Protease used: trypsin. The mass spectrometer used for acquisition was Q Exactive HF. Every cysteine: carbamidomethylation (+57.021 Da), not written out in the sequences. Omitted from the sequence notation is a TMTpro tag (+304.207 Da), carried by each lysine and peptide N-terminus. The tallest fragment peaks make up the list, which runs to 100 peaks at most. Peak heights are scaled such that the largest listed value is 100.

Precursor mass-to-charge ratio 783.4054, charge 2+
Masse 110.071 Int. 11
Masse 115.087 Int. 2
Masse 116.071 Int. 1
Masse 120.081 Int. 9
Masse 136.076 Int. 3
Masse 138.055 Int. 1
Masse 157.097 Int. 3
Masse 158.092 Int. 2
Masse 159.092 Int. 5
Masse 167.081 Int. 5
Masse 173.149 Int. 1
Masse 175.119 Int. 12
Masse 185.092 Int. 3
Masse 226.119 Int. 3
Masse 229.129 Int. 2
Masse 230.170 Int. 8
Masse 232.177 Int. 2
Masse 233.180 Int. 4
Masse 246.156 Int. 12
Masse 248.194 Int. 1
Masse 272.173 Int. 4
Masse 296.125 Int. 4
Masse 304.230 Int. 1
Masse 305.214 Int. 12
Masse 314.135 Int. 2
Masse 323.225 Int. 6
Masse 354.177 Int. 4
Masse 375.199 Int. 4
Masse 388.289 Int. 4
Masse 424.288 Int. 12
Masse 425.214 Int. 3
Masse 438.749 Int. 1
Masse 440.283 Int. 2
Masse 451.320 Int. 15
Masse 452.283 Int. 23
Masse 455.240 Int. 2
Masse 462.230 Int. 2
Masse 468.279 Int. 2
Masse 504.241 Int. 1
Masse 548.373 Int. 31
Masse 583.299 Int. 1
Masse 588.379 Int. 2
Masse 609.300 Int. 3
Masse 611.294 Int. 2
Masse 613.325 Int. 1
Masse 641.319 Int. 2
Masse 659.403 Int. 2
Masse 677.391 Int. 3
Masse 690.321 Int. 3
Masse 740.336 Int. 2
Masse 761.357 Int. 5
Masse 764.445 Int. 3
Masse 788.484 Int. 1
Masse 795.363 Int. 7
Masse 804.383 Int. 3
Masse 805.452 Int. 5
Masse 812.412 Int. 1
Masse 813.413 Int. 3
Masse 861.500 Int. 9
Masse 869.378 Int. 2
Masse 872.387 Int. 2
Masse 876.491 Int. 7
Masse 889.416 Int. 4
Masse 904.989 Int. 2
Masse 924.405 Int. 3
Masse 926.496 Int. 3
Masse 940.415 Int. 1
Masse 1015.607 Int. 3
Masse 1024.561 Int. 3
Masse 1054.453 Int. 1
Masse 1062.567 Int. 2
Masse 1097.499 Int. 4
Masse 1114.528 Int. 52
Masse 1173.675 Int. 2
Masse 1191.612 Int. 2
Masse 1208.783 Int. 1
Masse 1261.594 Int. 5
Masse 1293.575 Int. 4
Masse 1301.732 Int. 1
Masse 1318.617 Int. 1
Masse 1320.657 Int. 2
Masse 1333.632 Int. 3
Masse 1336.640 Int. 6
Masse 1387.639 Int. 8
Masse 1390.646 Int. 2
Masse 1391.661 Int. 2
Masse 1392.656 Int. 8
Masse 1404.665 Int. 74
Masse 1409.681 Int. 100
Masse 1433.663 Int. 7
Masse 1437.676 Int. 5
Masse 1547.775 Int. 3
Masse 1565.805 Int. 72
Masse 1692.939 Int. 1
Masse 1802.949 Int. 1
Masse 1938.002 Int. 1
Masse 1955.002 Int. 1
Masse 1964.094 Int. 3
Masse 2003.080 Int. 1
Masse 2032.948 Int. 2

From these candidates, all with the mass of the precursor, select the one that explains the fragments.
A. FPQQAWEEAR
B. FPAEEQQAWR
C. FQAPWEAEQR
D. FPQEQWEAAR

Option A.

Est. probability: 99%
Assigned peaks: 175.119 y1, 246.156 y2, 375.199 y3, 504.241 y4, 690.321 y5, 761.357 y6, 889.416 y7, 1114.528 y9, 452.283 b1, 677.391 b3, 805.452 b4, 876.491 b5, 1062.567 b6, 1191.612 b7, 1320.657 b8, 158.092 y1-NH3, 229.129 y2-NH3, 872.387 y7-NH3, 1097.499 y9-NH3, 424.288 a1, 1565.805 parent, 354.177 internal PQQ, 425.214 internal PQQA, 611.294 internal PQQAW, 740.336 internal PQQAWE, 120.081 imm(F), 159.092 imm(W), 305.214 whole tag